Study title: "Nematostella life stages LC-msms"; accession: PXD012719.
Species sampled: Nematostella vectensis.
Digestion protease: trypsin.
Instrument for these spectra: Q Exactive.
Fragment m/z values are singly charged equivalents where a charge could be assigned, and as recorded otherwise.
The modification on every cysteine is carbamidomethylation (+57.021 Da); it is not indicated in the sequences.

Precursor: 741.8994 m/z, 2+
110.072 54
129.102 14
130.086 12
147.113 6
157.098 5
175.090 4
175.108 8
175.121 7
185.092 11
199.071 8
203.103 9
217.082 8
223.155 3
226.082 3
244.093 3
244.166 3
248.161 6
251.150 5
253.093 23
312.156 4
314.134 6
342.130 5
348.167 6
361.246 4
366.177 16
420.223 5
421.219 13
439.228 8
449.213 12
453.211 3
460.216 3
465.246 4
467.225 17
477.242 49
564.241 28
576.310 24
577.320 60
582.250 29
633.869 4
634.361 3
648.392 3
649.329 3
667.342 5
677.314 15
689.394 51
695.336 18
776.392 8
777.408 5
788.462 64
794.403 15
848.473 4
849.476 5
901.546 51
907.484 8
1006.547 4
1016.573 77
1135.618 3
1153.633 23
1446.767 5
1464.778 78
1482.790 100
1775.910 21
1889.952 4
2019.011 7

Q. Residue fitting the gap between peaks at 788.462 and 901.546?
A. The gap comes to 113.084. The residue that fits is leucine or isoleucine (L/I), residue mass 113.084.

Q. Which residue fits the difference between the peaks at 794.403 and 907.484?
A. The residue mass of leucine or isoleucine (L/I) is 113.084, which matches the gap of 113.081.

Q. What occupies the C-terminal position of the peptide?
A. R, that is, arginine.

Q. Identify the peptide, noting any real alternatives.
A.
* ESIHDIVLVGGSTR (prob. 99%)

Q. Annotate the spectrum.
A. 1482.790 precursor, 1016.573 y10, 788.462 y8, 577.320 y11^2, 110.072 H immonium, 689.394 y7, 901.546 y9, 477.242 y5, 582.250 b5, 564.241 b5-H2O, 576.310 y6, 1153.633 y11, 253.093 internal HD, 695.336 b6, 467.225 b4, 366.177 internal IHD, 794.403 b7, 129.102 internal VG-CO, 449.213 b4-H2O, 439.228 a4, 199.071 b2-H2O, 907.484 b8, 776.392 b7-H2O, 217.082 b2, 175.121 y1, 157.098 internal VG, 667.342 a6, 251.150 internal IH, 420.223 y4, 465.246 internal HDIV, 312.156 b3-H2O, 1135.618 y11-H2O, 453.211 internal SIHD, 460.216 y5-NH3, 223.155 internal IH-CO

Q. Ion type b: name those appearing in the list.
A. b2, b4, b5, b6, b7 and b8.

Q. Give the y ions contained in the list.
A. y1, y4, y5, y6, y7, y8, y9, y10 and y11.

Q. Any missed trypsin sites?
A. None were missed.

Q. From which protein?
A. Uncharacterized protein (NEMVEDRAFT_v1g189485, A7SG65), residues 331 to 344.